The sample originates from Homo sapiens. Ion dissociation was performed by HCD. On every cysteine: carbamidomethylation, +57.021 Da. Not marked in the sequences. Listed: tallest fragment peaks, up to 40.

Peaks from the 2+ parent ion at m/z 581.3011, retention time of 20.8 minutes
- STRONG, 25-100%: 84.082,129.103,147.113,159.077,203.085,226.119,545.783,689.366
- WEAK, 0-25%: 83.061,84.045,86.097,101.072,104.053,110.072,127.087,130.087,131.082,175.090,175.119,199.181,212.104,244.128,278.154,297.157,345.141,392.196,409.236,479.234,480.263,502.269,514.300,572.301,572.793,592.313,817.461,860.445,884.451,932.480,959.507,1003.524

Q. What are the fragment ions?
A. [(147.113, "y(1) +K"), (278.154, "y(2) +M"), (392.196, "y(3) +N"), (479.234, "y(4) +S"), (592.313, "y(5) +L"), (689.366, "y(6) +P"), (817.461, "y(7) +K"), (409.236, "y(7)^2"), (932.480, "y(8) +D"), (1003.524, "y(9) +A"), (502.269, "y(9)^2"), (545.783, "y(10)^2 +S"), (159.077, "b(2) +AS"), (345.141, "b(4) +AD"), (884.451, "b(9)"), (129.103, "y(1)-H2O"), (130.087, "y(1)-NH3"), (212.104, "b(3)-H2O"), (131.082, "a(2)"), (572.301, "p-H2O^2"), (572.793, "p-NH3^2"), (244.128, "internal-DK"), (84.082, "immonium K-NH3"), (86.097, "immonium L/I"), (104.053, "immonium M")]

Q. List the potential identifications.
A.
* ASADKPLSNMK | 99%

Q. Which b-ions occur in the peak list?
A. b2, b4 and b9.